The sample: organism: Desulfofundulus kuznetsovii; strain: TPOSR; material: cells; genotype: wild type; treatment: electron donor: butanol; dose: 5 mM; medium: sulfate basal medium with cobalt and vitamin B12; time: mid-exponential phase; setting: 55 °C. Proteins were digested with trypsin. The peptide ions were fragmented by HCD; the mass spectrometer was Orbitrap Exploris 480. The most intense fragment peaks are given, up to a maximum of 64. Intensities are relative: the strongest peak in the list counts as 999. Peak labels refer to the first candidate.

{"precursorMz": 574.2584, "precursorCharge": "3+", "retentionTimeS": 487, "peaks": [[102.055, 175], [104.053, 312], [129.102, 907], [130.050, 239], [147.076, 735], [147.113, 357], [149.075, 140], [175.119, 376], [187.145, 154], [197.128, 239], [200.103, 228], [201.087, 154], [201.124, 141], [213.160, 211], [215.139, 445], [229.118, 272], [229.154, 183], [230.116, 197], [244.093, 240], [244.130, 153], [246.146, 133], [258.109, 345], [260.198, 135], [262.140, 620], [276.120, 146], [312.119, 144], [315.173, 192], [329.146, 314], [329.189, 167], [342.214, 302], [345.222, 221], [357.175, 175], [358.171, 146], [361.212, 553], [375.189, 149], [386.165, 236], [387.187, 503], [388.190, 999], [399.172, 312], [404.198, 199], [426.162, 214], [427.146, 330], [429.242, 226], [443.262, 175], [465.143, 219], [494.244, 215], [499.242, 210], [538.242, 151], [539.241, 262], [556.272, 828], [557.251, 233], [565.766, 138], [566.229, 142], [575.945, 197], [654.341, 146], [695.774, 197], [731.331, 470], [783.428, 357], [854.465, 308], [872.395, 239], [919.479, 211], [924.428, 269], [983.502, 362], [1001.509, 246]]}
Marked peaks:
147.113  y1
924.428  y8
731.331  y12 2+
399.172  b6 2+
695.774  b11 2+
129.102  y1-H2O
201.124  y2-NH3
102.055  immonium E
104.053  immonium M
Proposed peptide: MQHERN(deam)YDDAELAK - uncertain
Precursor neutral mass: 1719.753 Da